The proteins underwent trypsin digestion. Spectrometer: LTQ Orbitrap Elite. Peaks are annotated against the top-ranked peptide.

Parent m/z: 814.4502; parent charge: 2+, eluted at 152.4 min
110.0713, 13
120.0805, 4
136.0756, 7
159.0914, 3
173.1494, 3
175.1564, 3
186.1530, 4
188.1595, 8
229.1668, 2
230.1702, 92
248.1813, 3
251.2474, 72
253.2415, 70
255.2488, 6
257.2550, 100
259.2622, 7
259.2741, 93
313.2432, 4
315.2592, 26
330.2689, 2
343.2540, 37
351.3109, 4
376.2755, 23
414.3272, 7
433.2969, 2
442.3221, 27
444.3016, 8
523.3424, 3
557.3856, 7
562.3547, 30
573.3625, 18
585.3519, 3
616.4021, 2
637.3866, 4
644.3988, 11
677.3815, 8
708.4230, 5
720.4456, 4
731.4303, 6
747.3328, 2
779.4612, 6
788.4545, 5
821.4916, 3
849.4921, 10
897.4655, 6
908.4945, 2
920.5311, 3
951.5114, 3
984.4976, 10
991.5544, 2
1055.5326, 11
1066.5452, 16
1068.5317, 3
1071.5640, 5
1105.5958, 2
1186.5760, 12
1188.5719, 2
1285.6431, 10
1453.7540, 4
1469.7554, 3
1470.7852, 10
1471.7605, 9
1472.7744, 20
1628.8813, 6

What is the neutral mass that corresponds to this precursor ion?
With 1.00728 as the proton mass, (m/z − 1.00728) × 2 = 1626.886 Da.

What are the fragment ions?
376.2755: y1 +K[TMT6plex]; 562.3547: y2 +W; 677.3815: y3 +D; 897.4655: y5 +GY; 984.4976: y6 +S; 1055.5326: y7 +A; 1186.5760: y8 +M; 1285.6431: y9 +V; 343.2540: b1 +[TMT6plex]-L; 442.3221: b2 +V; 573.3625: b3 +M; 644.3988: b4 +A; 731.4303: b5 +S; 788.4545: b6 +G; 951.5114: b7 +Y; 1066.5452: b8 +D; 315.2592: a1; 414.3272: a2; 616.4021: a4; 136.0756: imm Y; 159.0914: imm W; 230.1702: whole tag

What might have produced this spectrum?
* [TMT6plex]-LVMASGYDWK[TMT6plex] (0.99)

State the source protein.
Arachidonate 5-lipoxygenase (MGAL_10B062342, A0A8B6CA31), residues 185 to 194.